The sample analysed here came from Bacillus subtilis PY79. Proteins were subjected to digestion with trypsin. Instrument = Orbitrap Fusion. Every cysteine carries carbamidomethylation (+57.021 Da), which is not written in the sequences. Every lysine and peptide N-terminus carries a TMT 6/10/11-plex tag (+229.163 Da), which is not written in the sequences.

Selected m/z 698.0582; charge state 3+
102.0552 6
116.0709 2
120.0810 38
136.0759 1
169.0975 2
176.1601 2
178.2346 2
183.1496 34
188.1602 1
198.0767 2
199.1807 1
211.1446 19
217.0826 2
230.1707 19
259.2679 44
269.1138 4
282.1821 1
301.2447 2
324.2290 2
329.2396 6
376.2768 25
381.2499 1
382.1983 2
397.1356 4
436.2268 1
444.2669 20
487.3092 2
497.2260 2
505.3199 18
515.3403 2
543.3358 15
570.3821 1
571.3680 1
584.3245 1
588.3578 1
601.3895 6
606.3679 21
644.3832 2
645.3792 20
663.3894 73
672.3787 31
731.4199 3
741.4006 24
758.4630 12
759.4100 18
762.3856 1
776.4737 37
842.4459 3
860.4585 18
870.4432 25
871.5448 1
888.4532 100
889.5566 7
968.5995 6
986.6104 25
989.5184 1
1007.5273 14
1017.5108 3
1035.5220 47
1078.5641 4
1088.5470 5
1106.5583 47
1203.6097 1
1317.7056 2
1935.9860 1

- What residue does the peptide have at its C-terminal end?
  K, that is, lysine.

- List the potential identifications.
  VDVESEFAPIIGTEK
Confidence: very strong, 99%
Also possible: none close

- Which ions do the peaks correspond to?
  102.06	E immonium
120.08	F immonium
169.10	internal AP
183.15	internal PI-CO
211.14	internal PI
217.08	internal ES
230.17	tag ion
282.18	internal API
301.24	a1+
324.23	internal PII
329.24	b1+
376.28	y1+
381.25	internal PIIG
444.27	b2+
487.31	y2-H2O+
505.32	y2+
515.34	a3+
543.34	b3+
588.36	y3-H2O+
606.37	y3+
644.38	a4+
645.38	y4-H2O+
663.39	y4+
672.38	b4+
731.42	a5+
741.40	b5-H2O+
758.46	y5-H2O+
759.41	b5+
776.47	y5+
860.46	a6+
870.44	b6-H2O+
871.54	y6-H2O+
888.45	b6+
889.56	y6+
968.60	y7-H2O+
986.61	y7+
1007.53	a7+
1017.51	b7-H2O+
1035.52	b7+
1078.56	a8+
1088.55	b8-H2O+
1106.56	b8+
1203.61	b9+

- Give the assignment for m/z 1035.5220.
  The peak at m/z 1035.5220 belongs to b7+, i.e. the first 7 residues (VDVESEF), charge 1+.

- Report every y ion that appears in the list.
  y1, y2, y3, y4, y5, y6 and y7.

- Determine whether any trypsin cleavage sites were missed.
  The peptide contains none.